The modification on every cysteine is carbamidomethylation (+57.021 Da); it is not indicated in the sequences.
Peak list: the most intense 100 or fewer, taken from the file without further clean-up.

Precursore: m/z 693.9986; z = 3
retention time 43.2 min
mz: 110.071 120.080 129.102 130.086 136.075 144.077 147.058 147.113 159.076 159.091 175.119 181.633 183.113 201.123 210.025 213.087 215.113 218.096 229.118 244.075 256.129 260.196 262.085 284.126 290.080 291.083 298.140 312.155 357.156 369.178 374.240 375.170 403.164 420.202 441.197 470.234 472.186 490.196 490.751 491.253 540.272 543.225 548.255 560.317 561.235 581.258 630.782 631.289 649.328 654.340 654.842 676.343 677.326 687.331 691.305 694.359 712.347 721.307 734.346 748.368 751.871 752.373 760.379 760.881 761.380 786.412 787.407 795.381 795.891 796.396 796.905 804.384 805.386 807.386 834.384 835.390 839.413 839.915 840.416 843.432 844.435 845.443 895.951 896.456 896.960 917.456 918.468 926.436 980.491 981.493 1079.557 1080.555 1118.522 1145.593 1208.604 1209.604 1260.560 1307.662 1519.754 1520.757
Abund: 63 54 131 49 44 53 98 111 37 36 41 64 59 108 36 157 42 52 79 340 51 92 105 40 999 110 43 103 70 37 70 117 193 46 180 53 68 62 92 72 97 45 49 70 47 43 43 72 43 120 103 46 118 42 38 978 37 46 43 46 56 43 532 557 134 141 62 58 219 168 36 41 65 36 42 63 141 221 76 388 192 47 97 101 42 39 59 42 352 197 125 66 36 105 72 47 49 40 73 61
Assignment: [+43.0058]-MDISAPDVEVHGPEWNLK (confidence 80%); or none of these (confidence 20%)
Assignments: 147.113: y1; 260.196: y2; 374.240: y3; 560.317: y4; 786.412: y6; 843.432: y7; 980.491: y8; 490.751: y8²⁺; 1079.557: y9; 1208.604: y10; 1307.662: y11; 654.340: y11²⁺; 1519.754: y13; 760.379: y13²⁺; 795.891: y14²⁺; 839.413: y15²⁺; 895.951: y16²⁺; 290.080: b2; 403.164: b3; 490.196: b4; 561.235: b5; 129.102: y1-H2O; 130.086: y1-NH3; 751.871: y13-NH3²⁺; 472.186: b4-H2O; 543.225: b5-H2O; 147.058: a1; 262.085: a2; 375.170: a3; 159.076: internal SA; 183.113: internal IS-H2O; 201.123: internal IS; 213.087: internal PD; 229.118: internal DI; 256.129: internal SAP; 284.126: internal APD; 312.155: internal PDV; 441.197: internal PDVE; 677.326: internal PDVEVH; 110.071: immonium H; 159.091: immonium W; 291.083: b2 isotope; 491.253: y8²⁺ isotope; 654.842: y11²⁺ isotope; 752.373: y13-NH3²⁺ isotope; 760.881: y13²⁺ isotope; 761.380: y13²⁺ 2nd isotope; 796.396: y14²⁺ isotope; 796.905: y14²⁺ 2nd isotope; 839.915: y15²⁺ isotope; 840.416: y15²⁺ 2nd isotope; 844.435: y7 isotope; 845.443: y7 2nd isotope; 896.456: y16²⁺ isotope; 896.960: y16²⁺ 2nd isotope; 981.493: y8 isotope; 1080.555: y9 isotope; 1209.604: y10 isotope; 1520.757: y13 isotope

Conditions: This one is from Mus musculus. Sample details: material: keratinocytes; genotype: Cre-inducible TurboID-MAP3K1 transgenic. For digestion, trypsin was used. MS2 spectra: HCD, acquired on Orbitrap Eclipse.